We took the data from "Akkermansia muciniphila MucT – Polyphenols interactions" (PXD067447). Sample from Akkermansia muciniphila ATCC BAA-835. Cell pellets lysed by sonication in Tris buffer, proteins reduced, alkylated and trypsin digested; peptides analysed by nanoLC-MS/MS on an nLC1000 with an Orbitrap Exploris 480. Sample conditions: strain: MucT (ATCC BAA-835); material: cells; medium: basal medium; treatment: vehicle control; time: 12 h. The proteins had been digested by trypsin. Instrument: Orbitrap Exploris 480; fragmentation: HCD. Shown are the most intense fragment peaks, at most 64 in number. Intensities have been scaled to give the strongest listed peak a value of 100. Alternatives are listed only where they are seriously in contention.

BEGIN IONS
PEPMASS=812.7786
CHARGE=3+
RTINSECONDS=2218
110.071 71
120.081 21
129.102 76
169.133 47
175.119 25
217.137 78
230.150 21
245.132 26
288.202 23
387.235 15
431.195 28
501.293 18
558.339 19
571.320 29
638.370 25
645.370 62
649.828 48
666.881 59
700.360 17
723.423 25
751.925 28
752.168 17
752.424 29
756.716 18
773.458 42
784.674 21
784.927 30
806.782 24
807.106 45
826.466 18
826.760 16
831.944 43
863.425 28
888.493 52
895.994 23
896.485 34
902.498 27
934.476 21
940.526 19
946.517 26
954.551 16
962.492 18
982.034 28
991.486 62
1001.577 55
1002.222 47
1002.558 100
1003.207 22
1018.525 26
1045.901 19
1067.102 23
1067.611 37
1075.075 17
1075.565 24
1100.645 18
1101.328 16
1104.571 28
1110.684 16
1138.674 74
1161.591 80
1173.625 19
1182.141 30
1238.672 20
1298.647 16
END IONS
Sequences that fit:
1. QVAARPLAFLAHGLGAYEGPELR | confident
Mods: none; Elemental formula: C111H174N32O30; Error: +2.7 ppm; Explained intensity: 34%; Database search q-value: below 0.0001; Organism: Akkermansia muciniphila; Neutral mass: 2435.314 Da
Fragment annotation:
ion	m/z
y11	1161.59
b11	1138.67
H immonium	110.07
y9	991.49
b13^2	666.88
y12^2	649.83
parent-NH3^3	807.11
y5	571.32
y10	1104.57
y7	863.43
b12^2	638.37
y1	175.12
b14^2	723.42
y2	288.20
F immonium	120.08
y6	700.36
b9	954.55
y12	1298.65
a11	1110.68
Likely interfering peptide: IMGEITKITEGIATKGNYDLVLDKSAQALR/4 at m/z 812.95, with b2 245.13, b4 431.20, y5 558.34, y6 645.37, y7 773.46, y8 888.49, y9 1001.58, y10 1100.65, b11 1173.63